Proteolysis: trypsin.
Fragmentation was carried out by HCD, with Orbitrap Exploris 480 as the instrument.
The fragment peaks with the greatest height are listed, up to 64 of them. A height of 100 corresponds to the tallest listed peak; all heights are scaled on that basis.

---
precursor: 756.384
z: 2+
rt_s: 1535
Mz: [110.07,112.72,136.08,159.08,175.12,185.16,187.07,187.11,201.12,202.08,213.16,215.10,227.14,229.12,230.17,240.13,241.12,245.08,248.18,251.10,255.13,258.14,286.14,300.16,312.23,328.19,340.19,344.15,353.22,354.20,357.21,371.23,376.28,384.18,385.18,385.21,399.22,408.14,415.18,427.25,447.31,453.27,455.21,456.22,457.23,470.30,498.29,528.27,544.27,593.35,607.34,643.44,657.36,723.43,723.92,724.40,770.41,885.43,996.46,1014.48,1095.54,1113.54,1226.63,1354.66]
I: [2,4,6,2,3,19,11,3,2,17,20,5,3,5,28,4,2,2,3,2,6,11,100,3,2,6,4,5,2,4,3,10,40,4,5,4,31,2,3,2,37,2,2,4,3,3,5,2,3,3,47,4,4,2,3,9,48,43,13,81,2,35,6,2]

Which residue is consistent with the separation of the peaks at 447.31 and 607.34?
The spacing comes out at 160.03. That corresponds to cysteine (C) with carbamidomethylation, residue mass 160.03.

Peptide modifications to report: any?
Yes. To report: carbamidomethylation on C9 and a TMT 6/10/11-plex tag on K11.

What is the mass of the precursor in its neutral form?
The calculation (m/z − 1.00728) × 2 returns 1510.753 Da.

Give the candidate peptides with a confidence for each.
ADVLVEDYC[+57.0215]AK[+229.1629]
Certainty: 99%

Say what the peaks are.
376.28 y1, 447.31 y2, 607.34 y3, 770.41 y4, 885.43 y5, 1014.48 y6, 1113.54 y7, 1226.63 y8, 187.07 b2, 286.14 b3, 399.22 b4, 498.29 b5, 996.46 y6-H2O, 1095.54 y7-H2O, 159.08 a2, 258.14 a3, 371.23 a4, 470.30 a5, 185.16 internal-VL-CO, 187.11 internal-DV-CO, 201.12 internal-VE-CO, 213.16 internal-VL, 215.10 internal-DV, 229.12 internal-VE, 245.08 internal-ED, 312.23 internal-VLV, 328.19 internal-DVL, 344.15 internal-VED, 408.14 internal-EDY, 427.25 internal-DVLV, 457.23 internal-LVED, 136.08 imm(Y), 230.17 intact tag

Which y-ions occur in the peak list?
y1, y2, y3, y4, y5, y6, y7 and y8.

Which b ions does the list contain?
b2, b3, b4 and b5.

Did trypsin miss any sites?
Missed sites: 0.